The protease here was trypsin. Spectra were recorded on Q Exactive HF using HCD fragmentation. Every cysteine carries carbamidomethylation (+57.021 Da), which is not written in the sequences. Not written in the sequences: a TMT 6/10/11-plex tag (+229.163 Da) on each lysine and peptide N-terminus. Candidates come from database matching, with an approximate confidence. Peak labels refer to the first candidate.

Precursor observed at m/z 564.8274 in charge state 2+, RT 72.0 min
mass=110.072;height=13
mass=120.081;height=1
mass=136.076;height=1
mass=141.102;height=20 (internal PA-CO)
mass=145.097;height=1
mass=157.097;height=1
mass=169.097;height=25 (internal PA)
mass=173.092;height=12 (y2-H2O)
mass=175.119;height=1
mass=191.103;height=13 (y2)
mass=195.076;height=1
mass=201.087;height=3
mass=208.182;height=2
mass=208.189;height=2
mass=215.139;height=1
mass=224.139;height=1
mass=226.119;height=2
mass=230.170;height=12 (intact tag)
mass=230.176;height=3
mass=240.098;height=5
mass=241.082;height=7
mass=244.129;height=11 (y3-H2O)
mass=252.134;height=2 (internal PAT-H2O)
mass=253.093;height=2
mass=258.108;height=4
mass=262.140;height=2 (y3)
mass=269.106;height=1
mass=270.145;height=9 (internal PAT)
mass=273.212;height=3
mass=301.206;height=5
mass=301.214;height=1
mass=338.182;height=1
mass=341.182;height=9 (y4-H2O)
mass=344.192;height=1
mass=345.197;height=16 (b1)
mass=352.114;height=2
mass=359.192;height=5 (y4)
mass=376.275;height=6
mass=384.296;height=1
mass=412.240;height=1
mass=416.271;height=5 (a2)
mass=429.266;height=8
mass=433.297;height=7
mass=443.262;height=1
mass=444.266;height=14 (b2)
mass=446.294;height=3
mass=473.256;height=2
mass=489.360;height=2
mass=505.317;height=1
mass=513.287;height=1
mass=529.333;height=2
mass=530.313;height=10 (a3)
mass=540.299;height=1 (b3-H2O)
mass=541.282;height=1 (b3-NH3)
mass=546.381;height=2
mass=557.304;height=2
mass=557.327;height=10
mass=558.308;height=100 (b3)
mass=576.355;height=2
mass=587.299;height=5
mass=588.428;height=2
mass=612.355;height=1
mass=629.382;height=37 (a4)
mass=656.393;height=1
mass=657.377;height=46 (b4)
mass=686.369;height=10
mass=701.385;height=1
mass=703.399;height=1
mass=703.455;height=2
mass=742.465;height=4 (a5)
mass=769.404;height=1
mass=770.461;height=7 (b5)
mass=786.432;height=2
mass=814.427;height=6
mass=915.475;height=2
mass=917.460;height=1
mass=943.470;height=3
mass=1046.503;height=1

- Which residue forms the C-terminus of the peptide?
  Alanine [A].

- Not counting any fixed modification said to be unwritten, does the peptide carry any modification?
  The answer is no.

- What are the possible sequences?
  DVNVIPATA 0.99

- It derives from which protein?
  IgG receptor FcRn large subunit p51 (FCGRT, P55899), residues 357 to 365.